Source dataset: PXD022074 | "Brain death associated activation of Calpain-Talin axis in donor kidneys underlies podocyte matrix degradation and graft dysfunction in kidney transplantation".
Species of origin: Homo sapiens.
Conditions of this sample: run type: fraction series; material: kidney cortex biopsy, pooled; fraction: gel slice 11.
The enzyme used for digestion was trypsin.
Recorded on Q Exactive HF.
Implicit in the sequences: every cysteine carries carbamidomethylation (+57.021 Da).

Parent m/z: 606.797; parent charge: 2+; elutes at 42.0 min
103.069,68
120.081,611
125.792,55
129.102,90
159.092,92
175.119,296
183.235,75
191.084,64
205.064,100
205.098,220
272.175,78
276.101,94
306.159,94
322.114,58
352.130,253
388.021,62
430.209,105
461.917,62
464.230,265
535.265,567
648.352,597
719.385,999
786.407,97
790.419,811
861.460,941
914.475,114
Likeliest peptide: FGM[Oxidation]AAALAGTMR (confidence 99%)
Mods: oxidation on M3
Calculated monoisotopic mass: 1211.5791 Da
Share of listed intensity explained: 87%
Source protein: Very long-chain specific acyl-CoA dehydrogenase, mitochondrial (ACADVL, P49748)
Location: 342-353
Taxon: Homo sapiens
Residues whose order the peaks leave open: F1-G2, G9-T10
Peak assignments: immonium F (120.081), y1 (175.119), internal GM[Oxidation] (205.064), b2 (205.098), internal GM[Oxidation]A (276.101), y2 (306.159), b3 (352.130), b5-CH4SO (430.209), y4 (464.230), y5 (535.265), y6 (648.352), y7 (719.385), y8 (790.419), y9 (861.460)